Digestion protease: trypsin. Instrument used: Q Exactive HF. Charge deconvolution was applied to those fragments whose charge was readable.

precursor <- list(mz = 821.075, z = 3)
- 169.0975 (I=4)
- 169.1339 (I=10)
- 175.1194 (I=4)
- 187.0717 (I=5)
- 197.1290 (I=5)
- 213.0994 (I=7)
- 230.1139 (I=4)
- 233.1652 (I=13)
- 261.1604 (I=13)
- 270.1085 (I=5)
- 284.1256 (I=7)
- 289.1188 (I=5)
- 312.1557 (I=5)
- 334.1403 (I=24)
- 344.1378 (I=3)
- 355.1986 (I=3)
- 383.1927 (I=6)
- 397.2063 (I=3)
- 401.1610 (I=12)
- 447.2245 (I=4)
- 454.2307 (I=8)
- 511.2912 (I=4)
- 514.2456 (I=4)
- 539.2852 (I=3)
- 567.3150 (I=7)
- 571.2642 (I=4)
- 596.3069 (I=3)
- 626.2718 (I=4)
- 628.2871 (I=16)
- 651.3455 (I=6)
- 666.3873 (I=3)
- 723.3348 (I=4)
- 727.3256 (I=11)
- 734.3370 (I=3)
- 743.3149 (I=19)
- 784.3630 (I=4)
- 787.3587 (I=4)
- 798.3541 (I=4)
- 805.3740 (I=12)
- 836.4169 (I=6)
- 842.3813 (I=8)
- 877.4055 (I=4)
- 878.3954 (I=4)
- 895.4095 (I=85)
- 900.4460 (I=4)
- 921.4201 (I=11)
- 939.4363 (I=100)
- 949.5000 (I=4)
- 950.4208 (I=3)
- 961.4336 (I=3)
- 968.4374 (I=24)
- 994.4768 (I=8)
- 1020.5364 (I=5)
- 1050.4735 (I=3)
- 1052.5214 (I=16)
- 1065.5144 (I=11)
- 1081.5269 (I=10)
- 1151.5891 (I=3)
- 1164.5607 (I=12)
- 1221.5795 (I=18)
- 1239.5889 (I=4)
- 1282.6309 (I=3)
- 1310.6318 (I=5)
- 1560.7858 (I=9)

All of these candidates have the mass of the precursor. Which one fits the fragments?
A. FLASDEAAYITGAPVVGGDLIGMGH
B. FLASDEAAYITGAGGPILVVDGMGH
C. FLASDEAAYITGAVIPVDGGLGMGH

Choose C, FLASDEAAYITGAVIPVDGGLGMGH. b and y ions matched to peaks: 13 for A, 12 for B and 19 for C.

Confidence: 0.99
Matched peaks:
mz,ion
939.4363,y10
968.4374,b9
743.3149,y8
1221.5795,b12-18
1052.5214,y11
628.2871,y7
233.1652,a2
261.1604,b2
401.1610,y4
1164.5607,b11-18
805.3740,b8
1065.5144,y22(2+)
921.4201,y10-18
1081.5269,b10
169.1339,int. PV-28
842.3813,y9
213.0994,y2
1310.6318,b13
312.1557,int. PVD
197.1290,int. PV
514.2456,y5
787.3587,b8-18
1239.5889,b12
230.1139,int. TGA
571.2642,y6
1151.5891,y12
950.4208,b9-18
734.3370,b7
344.1378,y3
1282.6309,a13
539.2852,int. PVDGGL